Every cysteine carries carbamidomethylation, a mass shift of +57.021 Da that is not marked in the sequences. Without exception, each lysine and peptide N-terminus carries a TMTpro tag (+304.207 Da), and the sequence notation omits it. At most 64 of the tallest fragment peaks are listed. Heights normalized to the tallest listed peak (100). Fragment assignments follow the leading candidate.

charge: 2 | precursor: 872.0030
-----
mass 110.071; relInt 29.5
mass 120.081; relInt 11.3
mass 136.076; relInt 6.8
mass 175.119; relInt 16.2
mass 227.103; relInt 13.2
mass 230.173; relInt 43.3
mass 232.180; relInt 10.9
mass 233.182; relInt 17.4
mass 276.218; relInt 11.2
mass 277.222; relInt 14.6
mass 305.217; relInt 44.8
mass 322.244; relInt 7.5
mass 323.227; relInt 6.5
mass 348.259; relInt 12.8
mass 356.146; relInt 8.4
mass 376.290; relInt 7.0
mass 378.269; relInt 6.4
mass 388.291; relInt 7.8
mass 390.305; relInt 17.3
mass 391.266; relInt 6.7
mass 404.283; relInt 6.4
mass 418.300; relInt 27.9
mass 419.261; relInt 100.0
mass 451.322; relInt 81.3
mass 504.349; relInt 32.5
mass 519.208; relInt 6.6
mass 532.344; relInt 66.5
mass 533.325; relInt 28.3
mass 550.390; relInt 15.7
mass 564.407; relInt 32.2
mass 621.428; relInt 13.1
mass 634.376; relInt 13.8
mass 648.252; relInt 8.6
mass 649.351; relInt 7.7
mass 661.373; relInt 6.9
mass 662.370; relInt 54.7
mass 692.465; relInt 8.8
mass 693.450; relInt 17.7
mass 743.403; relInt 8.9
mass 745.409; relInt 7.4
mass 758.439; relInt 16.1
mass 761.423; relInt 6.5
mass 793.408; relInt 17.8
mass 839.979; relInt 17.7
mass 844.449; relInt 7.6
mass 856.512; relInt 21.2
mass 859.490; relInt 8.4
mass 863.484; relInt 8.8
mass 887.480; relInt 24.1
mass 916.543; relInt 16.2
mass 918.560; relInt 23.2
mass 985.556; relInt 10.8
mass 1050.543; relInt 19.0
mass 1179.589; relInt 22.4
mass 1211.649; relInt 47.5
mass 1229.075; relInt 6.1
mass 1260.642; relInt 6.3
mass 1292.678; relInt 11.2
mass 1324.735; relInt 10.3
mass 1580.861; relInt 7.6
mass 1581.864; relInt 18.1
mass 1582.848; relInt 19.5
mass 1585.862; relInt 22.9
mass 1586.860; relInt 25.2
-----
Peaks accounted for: 451.322 y1 +K | 564.407 y2 +L | 693.450 y3 +E | 856.512 y4 +Y | 985.556 y5 +E | 1211.649 y7 +PE | 1324.735 y8 +L | 419.261 b1 +N | 532.344 b2 +L | 758.439 b4 +PE | 887.480 b5 +E | 1050.543 b6 +Y | 1179.589 b7 +E | 1292.678 b8 +L | 391.266 a1 | 504.349 a2 | 859.490 a5 | 863.484 parent-17^2+ | 227.103 int. PE | 356.146 int. PEE | 519.208 int. PEEY | 648.252 int. PEEYE | 136.076 imm Y | 305.217 whole tag
Potential peptides: {"NLPEEYELK": "probable"}
PTMs: only the fixed ones; Elemental formula: C67[13C]14H129N13[15N]4O24; Bonds covered: 7 of 8; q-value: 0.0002; Source protein: DNA mismatch repair protein Msh6 (MSH6, P52701); Residues: 989-997; Protein's organism: Homo sapiens; Neutral mass: 1741.991 Da; Order not fixed by the main ion series: P3-E4

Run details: The sample was taken from Homo sapiens. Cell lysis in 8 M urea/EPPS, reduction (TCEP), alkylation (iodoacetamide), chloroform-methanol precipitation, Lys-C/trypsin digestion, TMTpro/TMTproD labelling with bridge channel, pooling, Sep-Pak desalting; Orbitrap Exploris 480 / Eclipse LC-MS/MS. Recorded for this sample: material: cells. Proteolytic enzyme: trypsin. MS2 fragmentation method: HCD.